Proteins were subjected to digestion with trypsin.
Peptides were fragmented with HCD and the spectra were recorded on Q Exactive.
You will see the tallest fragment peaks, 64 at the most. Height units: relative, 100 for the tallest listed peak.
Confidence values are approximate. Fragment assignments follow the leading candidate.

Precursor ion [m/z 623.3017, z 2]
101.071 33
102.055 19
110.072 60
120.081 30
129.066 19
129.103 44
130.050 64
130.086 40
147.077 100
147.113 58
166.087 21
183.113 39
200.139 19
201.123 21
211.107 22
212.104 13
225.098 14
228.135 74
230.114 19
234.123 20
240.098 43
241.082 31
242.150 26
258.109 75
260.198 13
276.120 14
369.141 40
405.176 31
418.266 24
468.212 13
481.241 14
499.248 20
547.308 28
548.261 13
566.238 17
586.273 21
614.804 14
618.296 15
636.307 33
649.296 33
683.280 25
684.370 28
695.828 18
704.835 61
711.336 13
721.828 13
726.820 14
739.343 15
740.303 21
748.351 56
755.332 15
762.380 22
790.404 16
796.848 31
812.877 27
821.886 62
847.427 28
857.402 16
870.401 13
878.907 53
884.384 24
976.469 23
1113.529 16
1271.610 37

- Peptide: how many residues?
  The peptide has 10 residues.

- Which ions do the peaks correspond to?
  y1 (147.08) | y2 (276.12) | b2 (242.15) | b4 (499.25) | b7 (857.40) | y1-H2O (129.07) | y1-NH3 (130.05) | y2-H2O (258.11) | b4-H2O (481.24) | b6-H2O (711.34) | imm. Q (101.07) | imm. E (102.06)

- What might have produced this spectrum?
  LQQEETQLEQ
Certainty: 99%
Could also be: none in contention

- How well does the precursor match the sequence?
  Calculated m/z 623.3015 implies an error of +0.3 ppm.

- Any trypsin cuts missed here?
  Count: 0.

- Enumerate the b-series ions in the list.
  b2, b4 and b7.